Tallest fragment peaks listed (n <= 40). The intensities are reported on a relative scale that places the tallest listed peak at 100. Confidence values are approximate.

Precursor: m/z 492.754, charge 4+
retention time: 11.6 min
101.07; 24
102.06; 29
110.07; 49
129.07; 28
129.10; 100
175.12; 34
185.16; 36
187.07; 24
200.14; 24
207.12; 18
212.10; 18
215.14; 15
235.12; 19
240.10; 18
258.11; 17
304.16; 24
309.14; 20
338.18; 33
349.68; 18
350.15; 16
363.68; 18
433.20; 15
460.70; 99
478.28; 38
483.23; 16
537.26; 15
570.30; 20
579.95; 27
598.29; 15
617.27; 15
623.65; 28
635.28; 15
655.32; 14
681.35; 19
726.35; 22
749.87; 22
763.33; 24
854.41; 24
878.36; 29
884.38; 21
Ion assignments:
175.12  y1
304.16  y2
433.20  y3
635.28  y4
763.33  y5
878.36  y6
749.87  y11++
623.65  y14+++
617.27  y4-H2O
309.14  y4-H2O++
185.16  a2
101.07  Q immonium
102.06  E immonium
110.07  H immonium
Candidate peptides: {"VLEQHKLNKDQW[Oxidation]EER": 0.90}
Modified residues: oxidation on W12
Chemical formula: C85H134N26O28
Explained intensity: 34%
Backbone bonds with an ion: 8 of 14
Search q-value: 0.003
Protein match: Moesin (MSN, P26038)
Organism: Homo sapiens

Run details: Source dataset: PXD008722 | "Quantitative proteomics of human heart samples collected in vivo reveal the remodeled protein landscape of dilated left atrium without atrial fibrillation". Sample species: Homo sapiens. Sample conditions: material: right atrium biopsy; clinical group: mitral valve regurgitation; fraction: 10. Protease for the digest: trypsin. Acquired on Q Exactive with HCD.